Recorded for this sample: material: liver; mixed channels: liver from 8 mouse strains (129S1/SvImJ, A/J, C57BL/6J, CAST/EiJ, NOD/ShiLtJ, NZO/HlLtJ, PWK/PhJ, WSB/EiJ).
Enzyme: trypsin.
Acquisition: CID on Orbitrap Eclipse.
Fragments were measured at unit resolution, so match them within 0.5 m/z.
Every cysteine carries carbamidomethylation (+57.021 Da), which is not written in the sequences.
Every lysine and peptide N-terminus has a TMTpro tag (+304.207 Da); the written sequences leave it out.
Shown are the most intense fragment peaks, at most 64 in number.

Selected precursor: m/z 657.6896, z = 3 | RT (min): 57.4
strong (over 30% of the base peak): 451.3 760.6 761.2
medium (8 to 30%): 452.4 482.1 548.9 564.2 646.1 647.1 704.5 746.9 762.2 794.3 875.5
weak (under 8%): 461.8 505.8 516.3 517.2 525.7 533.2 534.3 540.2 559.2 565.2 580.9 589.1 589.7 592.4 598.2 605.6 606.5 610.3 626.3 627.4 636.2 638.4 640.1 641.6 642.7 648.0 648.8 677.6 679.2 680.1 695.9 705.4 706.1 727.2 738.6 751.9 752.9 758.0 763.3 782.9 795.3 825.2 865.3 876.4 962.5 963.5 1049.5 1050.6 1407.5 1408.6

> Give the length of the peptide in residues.
It contains 13 residues.

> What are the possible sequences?
GGEVLDSSQDDIK
Probability correct: 0.99

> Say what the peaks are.
451.3 y1 | 761.2 b12^2 | 704.5 b11^2 | 452.4 y1+i | 875.5 b6 | 794.3 y4 | 548.9 y7^2 | 564.2 y2 | 482.1 b7^2 | 679.2 y3 | 876.4 b6+i | 1407.5 b11 | 1049.5 b8 | 795.3 y4+i | 1408.6 b11+i | 565.2 y2+i | 962.5 b7 | 680.1 y3+i | 1050.6 b8+i

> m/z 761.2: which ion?
m/z 761.2 is due to b12^2, that is, the first 12 residues (GGEVLDSSQDDI), charge 2+.

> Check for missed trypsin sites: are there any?
No site was missed.

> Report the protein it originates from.
ATP-dependent clpX-like chaperone, mitochondrial (Clpx, Q9JHS4), residues 272 to 284.